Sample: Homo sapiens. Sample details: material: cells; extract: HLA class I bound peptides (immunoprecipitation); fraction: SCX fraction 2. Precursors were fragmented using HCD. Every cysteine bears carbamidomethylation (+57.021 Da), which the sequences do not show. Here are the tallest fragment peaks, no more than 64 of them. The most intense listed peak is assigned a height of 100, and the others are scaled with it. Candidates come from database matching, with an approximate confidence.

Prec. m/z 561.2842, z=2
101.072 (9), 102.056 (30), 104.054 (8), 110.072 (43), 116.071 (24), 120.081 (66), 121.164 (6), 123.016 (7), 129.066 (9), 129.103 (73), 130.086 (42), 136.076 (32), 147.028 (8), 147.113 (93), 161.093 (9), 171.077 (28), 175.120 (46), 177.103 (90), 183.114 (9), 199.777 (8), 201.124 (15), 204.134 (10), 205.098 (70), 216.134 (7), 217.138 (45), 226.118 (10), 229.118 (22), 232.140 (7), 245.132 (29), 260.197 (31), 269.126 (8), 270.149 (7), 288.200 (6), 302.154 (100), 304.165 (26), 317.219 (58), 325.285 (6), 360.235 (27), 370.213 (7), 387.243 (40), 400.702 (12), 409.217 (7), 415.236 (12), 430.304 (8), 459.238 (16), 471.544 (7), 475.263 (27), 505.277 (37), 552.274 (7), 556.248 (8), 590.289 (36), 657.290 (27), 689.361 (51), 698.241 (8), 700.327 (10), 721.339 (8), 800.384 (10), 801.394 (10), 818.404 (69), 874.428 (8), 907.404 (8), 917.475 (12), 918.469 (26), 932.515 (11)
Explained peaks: 147.113 is y1 +K, 360.235 is y3 +GR, 475.263 is y4 +D, 590.289 is y5 +D, 689.361 is y6 +V, 818.404 is y7 +Q[Deamidated], 917.475 is y8 +V, 459.238 is y8²⁺, 205.098 is b2 +GF, 304.165 is b3 +V, 129.103 is y1-H2O, 130.086 is y1-NH3, 800.384 is y7-H2O, 400.702 is y7-H2O²⁺, 177.103 is a2, 552.274 is precursor-H2O²⁺, 201.124 is internal VQ[Deamidated]-CO, 229.118 is internal VQ[Deamidated], 120.081 is imm. F, 801.394 is y7-H2O iso1
Rank 1: GFVQ[Deamidated]VDDGRK
Reliability: 0.99
Modified residues: deamidation on Q4
Formula: C48H76N14O17
Matched intensity: 48%
Precursor neutral mass: 1120.554 Da